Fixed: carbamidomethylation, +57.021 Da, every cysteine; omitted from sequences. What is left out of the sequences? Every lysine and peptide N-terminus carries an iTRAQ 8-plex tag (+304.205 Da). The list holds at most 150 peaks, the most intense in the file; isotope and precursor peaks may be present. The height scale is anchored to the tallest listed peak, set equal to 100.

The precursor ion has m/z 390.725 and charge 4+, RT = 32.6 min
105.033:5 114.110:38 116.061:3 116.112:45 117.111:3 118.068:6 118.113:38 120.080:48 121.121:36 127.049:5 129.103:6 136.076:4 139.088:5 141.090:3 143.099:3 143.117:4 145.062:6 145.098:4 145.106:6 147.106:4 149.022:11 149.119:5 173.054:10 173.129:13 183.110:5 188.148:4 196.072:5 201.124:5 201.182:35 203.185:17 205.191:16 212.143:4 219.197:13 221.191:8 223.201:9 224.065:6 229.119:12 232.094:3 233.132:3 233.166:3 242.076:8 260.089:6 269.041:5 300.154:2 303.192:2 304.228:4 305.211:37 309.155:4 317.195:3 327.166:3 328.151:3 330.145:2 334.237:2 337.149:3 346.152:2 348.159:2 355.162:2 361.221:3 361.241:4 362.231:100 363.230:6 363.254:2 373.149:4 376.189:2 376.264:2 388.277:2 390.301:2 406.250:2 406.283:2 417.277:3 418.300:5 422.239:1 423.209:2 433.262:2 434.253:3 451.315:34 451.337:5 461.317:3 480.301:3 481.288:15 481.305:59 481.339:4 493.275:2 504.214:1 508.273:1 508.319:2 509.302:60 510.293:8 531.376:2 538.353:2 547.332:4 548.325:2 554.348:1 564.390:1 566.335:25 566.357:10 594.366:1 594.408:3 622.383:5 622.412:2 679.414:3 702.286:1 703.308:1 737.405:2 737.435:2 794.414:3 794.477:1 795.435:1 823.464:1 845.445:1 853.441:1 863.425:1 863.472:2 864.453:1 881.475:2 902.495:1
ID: GFLDGSLDK - very high
Modified residues: only the fixed ones | Calculated monoisotopic mass: 1558.8816 Da | Explained intensity: 51% | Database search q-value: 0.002 | Protein match: Cytochrome P450 family 20 subfamily A member 1 (CYP20A1, A0ABI7ZVH4) | Residues: 214-222 | Taxon: Felis catus
Explained peaks: y1+ = 451.315 | y2+ = 566.335 | y3+ = 679.414 | y5+ = 823.464 | b1+ = 362.231 | b2+ = 509.302 | b3+ = 622.383 | b4+ = 737.405 | b5+ = 794.414 | b6+ = 881.475 | y2-H2O+ = 548.325 | b6-H2O+ = 863.472 | a1+ = 334.237 | a2+ = 481.305 | cleaved tag = 305.211 | reporter ion = 114.110 | reporter ion = 116.112 | reporter ion = 117.111 | reporter ion = 118.113 | reporter ion = 121.121

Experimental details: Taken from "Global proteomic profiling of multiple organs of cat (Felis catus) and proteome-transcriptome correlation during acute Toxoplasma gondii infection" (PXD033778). The sample originates from Felis catus. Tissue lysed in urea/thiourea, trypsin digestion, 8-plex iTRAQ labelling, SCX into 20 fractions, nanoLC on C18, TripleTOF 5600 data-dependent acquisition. Sample details: time: 7 days post-infection. The digest was prepared with trypsin. Tandem mass spectra were obtained on TripleTOF 5600.